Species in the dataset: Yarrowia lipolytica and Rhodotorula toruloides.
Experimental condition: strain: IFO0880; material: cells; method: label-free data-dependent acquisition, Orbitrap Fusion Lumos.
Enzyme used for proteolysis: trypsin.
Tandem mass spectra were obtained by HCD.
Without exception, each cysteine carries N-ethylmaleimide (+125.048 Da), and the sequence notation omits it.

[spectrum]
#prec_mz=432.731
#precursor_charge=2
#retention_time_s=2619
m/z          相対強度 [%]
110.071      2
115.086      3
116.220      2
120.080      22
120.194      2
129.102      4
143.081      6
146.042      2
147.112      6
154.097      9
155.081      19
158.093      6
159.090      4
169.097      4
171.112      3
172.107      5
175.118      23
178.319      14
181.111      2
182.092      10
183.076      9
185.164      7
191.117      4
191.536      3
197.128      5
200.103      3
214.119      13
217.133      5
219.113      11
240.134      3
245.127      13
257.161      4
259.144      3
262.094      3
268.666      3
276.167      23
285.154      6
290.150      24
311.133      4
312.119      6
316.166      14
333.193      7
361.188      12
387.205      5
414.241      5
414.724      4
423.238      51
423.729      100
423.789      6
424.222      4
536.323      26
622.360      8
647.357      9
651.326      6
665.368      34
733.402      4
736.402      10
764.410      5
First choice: QAELFTR
Certainty: 0.50
Also possible: QAEIFTR 0.50
Leucine and isoleucine cannot be told apart here.
What each peak is under the best match: immonium F at 120.080 | y1-17 at 158.093 | a2 at 172.107 | y1 at 175.118 | b2-18 at 182.092 | b2-17 at 183.076 | b2 at 200.103 | y2-17 at 259.144 | y4^2 at 268.666 | y2 at 276.167 | b3-18 at 311.133 | b3-17 at 312.119 | y5^2 at 333.193 | y3 at 423.238 | precursor-18^2 at 423.729 | precursor-17^2 at 424.222 | y4 at 536.323 | y5-18 at 647.357 | y5 at 665.368 | y6 at 736.402